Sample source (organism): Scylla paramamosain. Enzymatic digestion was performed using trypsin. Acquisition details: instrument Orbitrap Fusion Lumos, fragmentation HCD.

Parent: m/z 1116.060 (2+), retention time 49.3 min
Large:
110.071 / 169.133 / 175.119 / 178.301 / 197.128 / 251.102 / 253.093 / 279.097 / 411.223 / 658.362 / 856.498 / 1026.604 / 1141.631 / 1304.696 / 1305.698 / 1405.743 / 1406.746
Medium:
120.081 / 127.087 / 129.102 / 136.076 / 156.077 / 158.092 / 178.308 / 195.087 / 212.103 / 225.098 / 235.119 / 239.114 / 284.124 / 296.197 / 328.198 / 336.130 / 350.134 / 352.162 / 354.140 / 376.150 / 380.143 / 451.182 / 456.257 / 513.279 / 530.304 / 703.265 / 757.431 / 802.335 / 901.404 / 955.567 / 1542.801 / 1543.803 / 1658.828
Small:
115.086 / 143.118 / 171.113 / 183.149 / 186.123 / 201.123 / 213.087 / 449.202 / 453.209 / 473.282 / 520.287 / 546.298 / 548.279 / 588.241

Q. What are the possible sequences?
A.
* DYPVVDHTYDAVVVGAGGAGLR (confidence 99%)

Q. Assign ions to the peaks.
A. 110.07 H immonium; 136.08 Y immonium; 143.12 internal AV-28; 158.09 y1-17; 169.13 internal PV-28; 171.11 internal AV; 175.12 y1; 197.13 internal PV; 225.10 internal DH-28; 239.11 internal HT; 251.10 a2; 253.09 internal DH; 279.10 b2; 296.20 internal PVV; 328.20 y3-17; 336.13 internal DHT-18; 350.13 internal YDA; 352.16 internal VDH; 354.14 internal DHT; 376.15 b3; 380.14 internal TYD; 411.22 internal PVVD; 449.20 internal YDAV; 451.18 internal TYDA; 453.21 internal VDHT; 456.26 y5-17; 473.28 y5; 513.28 y6-17; 530.30 y6; 548.28 internal PVVDH; 658.36 y8; 757.43 y9; 856.50 y10; 955.57 y11; 1026.60 y12; 1141.63 y13; 1304.70 y14; 1305.70 y14+i; 1405.74 y15; 1406.75 y15+i; 1542.80 y16

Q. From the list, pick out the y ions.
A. y1, y5, y6, y8, y9, y10, y11, y12, y13, y14, y15 and y16.

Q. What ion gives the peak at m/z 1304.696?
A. m/z 1304.696 is assigned as y14, that is, the last 14 residues (YDAVVVGAGGAGLR), charge 1+.